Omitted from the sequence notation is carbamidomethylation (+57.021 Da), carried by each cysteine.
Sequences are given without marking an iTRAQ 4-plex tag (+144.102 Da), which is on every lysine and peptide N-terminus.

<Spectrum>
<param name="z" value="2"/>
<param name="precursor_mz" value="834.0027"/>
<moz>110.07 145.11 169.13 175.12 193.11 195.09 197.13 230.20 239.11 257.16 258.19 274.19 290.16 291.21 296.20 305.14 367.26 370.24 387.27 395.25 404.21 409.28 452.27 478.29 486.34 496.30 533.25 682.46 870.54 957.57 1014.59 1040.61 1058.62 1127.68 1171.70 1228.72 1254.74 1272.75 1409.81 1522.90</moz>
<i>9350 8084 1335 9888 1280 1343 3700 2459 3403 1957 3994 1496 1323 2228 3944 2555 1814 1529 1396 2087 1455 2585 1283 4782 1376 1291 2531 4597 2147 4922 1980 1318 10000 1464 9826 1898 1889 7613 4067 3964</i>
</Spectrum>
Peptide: LHTLTSSTPVVLVR
Chance of being right: 99%
Lower-ranked matches: -
Mods: only the fixed ones; Calculated monoisotopic mass: 1665.9899 Da; Precursor error: +0.5 ppm; Matched intensity: 83%; Bonds covered: 11 of 13; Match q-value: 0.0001; From protein: Transmembrane protein 11, mitochondrial (Tmem11, Q8BK08); Organism: Mus musculus; Termini: one end was not made by the enzyme; Stretches of unproven order: S7-T8, P9-V10
Marked peaks:
mz,ion
175.12,y1
274.19,y2
387.27,y3
486.34,y4
682.46,y6
870.54,y8
957.57,y9
1058.62,y10
1171.70,y11
1272.75,y12
1409.81,y13
258.19,b1
395.25,b2
496.30,b3
257.16,y2-NH3
370.24,y3-NH3
1040.61,y10-H2O
1254.74,y12-H2O
478.29,b3-H2O
230.20,a1
367.26,a2
169.13,int. PV-CO
197.13,int. PV
239.11,int. HT
296.20,int. PVV
409.28,int. PVVL
110.07,immonium H
145.11,cleaved tag

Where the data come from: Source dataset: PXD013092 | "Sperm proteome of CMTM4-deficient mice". Derived from Mus musculus. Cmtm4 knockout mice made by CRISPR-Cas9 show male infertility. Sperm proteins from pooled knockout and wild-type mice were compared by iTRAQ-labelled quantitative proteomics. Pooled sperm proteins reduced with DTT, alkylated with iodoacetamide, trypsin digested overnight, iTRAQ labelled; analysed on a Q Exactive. The proteins were cleaved with trypsin. Instrument | Q Exactive.